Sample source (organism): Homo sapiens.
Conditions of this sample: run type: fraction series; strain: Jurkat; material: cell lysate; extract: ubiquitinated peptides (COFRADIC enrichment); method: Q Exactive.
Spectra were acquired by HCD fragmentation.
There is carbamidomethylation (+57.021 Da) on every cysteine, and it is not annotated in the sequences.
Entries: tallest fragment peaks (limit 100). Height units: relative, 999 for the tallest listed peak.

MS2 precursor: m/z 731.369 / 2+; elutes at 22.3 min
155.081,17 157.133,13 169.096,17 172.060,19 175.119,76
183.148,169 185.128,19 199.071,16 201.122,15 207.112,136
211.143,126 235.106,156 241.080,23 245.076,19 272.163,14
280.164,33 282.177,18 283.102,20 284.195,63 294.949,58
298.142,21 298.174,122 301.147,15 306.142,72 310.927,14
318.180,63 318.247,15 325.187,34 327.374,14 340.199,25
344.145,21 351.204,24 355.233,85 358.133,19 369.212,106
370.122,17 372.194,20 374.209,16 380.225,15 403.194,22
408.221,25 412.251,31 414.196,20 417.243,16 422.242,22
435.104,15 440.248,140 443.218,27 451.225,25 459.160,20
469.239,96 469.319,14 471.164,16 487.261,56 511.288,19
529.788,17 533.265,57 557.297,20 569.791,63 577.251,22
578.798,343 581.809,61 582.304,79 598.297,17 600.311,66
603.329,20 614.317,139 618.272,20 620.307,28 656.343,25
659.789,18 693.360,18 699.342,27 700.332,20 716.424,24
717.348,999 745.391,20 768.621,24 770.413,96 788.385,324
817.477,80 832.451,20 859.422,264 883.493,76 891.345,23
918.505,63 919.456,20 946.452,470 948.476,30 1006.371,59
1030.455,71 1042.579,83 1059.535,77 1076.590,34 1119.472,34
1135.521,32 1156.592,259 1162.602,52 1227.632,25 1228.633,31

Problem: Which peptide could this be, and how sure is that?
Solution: SFAPLSAAPSPSSSR
Confidence: confident

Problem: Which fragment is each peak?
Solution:
169.096 → int. AP
175.119 → y1
183.148 → int. PL-CO
201.122 → int. LS
207.112 → a2
211.143 → int. PL
235.106 → b2
280.164 → int. PLS-H2O
282.177 → int. APL
298.174 → int. PLS
306.142 → b3
369.212 → int. APLS
403.194 → b4
440.248 → int. PLSAA
533.265 → y5
569.791 → y12-H2O(2+)
578.798 → y12(2+)
614.317 → y13(2+)
656.343 → b7-H2O
699.342 → y7-H2O
717.348 → y7
745.391 → b8
788.385 → y8
859.422 → y9
946.452 → y10
1059.535 → y11
1156.592 → y12
1227.632 → y13
1228.633 → y13 13C

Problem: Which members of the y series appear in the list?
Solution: y1, y5, y7, y8, y9, y10, y11, y12 and y13.

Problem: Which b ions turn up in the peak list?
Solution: b2, b3, b4 and b8.

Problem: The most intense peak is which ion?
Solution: At m/z 717.348: y7, corresponding to the last 7 residues (PSPSSSR), charge 1+.